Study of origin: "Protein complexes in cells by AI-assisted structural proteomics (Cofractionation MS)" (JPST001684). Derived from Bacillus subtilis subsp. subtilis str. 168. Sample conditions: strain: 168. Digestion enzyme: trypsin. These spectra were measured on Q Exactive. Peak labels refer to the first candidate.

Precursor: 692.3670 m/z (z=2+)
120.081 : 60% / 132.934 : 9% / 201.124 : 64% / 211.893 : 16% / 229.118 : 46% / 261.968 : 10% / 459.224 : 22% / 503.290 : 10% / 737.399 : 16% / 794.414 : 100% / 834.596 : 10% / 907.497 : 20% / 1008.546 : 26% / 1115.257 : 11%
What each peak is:
ion	m/z
y4+	503.290
y6+ +YA	737.399
y7+ +G	794.414
y8+ +I	907.497
y9+ +T	1008.546
b2+ +DI	229.118
b4-H2O+	459.224
a2+	201.124
imm(F)	120.081
Proposed sequence: DIFTIGYAIQSR
Confidence: secure, 99%
Mods: none
Molecular formula: C63H98N16O19
Calculated mass: 1382.7194 Da
Bonds covered: 6 of 11
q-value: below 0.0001
Species: Bacillus subtilis
Residues the ladder does not order: D1-I2, Y7-A8, I9-R12